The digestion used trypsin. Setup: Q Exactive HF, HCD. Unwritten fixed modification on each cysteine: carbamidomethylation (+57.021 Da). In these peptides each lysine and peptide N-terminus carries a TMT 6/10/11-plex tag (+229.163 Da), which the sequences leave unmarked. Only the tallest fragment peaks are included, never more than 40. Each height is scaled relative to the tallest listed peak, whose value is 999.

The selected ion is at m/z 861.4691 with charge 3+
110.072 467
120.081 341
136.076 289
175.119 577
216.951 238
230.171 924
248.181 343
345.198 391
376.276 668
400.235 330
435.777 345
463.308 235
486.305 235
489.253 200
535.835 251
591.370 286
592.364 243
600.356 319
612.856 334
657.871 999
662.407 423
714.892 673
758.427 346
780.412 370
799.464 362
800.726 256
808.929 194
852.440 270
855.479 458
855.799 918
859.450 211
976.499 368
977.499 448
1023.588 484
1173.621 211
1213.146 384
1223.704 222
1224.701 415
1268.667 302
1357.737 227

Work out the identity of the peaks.
y1+ (175.119); y9+ (1023.588); y11+ (1268.667); b4++ (435.777); b5++ (486.305); b6++ (535.835); b7++ (600.356); b8++ (657.871); b9++ (714.892); b10++ (780.412); b11++ (808.929); b12++ (859.450); p-NH3+++ (855.799); Imm-Y (136.076); intact tag (230.171)

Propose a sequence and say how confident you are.
GKPETVEDNMGTYSTLLIR
Posterior probability: 99%
Could also be: -
Looks chimeric with: DPQFSATPVLAPDVIHAQSK (3+), giving y1+ (376.276); y2+ (463.308); y3+ (591.370); y4+ (662.407); y5+ (799.464); b7+ (976.499); y9+ (1223.704)